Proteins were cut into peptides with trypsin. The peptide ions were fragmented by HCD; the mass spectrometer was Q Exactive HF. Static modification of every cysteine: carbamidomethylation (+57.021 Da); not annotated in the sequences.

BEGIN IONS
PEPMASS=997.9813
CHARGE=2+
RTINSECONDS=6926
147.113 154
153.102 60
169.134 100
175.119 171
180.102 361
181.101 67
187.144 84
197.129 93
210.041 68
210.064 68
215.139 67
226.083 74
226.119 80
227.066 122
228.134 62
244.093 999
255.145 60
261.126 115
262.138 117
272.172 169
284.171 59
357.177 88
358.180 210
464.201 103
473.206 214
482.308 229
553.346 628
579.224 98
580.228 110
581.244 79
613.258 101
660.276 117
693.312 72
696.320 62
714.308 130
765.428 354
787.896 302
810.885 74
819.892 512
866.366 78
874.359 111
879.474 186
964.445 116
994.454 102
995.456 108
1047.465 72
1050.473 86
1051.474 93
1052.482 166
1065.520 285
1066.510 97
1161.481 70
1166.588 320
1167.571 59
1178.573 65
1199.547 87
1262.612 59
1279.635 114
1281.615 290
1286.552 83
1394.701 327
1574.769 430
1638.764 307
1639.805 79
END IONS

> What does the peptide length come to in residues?
18 residues.

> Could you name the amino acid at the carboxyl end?
R (arginine).

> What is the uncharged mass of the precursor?
A neutral mass of 1993.948 Da follows from (m/z − 1.00728) × 2.

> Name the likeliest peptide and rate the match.
DQIPM(ox)LDTGENPDAPLPR (prob. 99%)

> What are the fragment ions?
244.093 [b2], 553.346 [y5], 819.892 [y15++], 765.428 [y7], 1394.701 [y13], 1166.588 [y11], 1638.764 [y15], 787.896 [y15-CH4SO++], 1281.615 [y12], 1065.520 [y10], 482.308 [y4], 473.206 [int. PM(ox)LD], 358.180 [int. IPM(ox)], 879.474 [y8], 175.119 [y1], 272.172 [y2], 227.066 [b2-NH3], 261.126 [int. M(ox)L], 357.177 [b3], 810.885 [y15-H2O++], 226.083 [b2-H2O], 255.145 [y2-NH3]

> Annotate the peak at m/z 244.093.
m/z 244.093 represents b2, namely the first 2 residues (DQ), charge 1+.

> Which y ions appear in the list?
y1, y2, y4, y5, y7, y8, y10, y11, y12, y13 and y15.